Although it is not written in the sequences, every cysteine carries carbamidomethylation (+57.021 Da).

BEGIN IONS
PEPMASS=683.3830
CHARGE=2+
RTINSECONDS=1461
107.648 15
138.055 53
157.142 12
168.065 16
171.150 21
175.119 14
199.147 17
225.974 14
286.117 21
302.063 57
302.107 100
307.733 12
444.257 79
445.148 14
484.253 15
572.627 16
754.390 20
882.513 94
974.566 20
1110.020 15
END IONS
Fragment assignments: 175.119 = y1 +R | 444.257 = y4 +PAT | 882.513 = y8 | 199.147 = b2 +VV | 484.253 = b5 +NGN | 171.150 = a2 | 286.117 = internal-NGN
Top hit: VVNGNPNVKPATR
ID confidence: high, 90%
Modified residues: none | Calculated monoisotopic mass: 1364.7524 Da | Explained intensity: 42% | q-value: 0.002 | Observed mass: 1364.751 Da | Order not shown by the fragments: N3-N5, P6-K9, P10-T12

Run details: Sample conditions: organism: Liquorilactobacillus hordei; strain: TMW 1.1822; material: whole culture cells; treatment: none (single culture); time: 10 hour; medium: water kefir medium. Proteolytic enzyme: trypsin. Instrument: Q Exactive HF (fragmentation by HCD).